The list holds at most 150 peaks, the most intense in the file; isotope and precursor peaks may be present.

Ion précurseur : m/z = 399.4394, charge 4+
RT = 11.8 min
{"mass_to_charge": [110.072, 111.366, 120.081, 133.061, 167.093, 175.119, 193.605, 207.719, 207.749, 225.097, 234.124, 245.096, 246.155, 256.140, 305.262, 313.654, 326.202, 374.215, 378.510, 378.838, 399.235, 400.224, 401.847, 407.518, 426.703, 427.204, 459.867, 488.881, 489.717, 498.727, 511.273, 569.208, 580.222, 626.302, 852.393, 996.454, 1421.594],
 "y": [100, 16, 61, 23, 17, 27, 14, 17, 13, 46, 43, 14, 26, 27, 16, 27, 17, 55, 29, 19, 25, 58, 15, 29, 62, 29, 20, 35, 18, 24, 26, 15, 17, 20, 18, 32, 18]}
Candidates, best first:
* LNFSHGSPEDHQAR: 99%
Precursor mass error: +0.0 ppm; Intensity explained: 61%; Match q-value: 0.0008; Order not fixed by the main ion series: L1-F3, G6-S7, P8-E9
Peak assignments:
110.072  imm H
426.703  y7 2+
120.081  imm F
374.215  y3
225.097  internal SH
996.454  y9
407.518  y11 3+
378.510  y10 3+
427.204  y7 2+ isotope
175.119  y1
256.140  y4 2+
313.654  y5 2+
511.273  y4
246.155  y2
498.727  y9 2+
626.302  y5
852.393  y7
489.717  y9-H2O 2+

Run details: The protease used was trypsin. Measured on Q Exactive (HCD).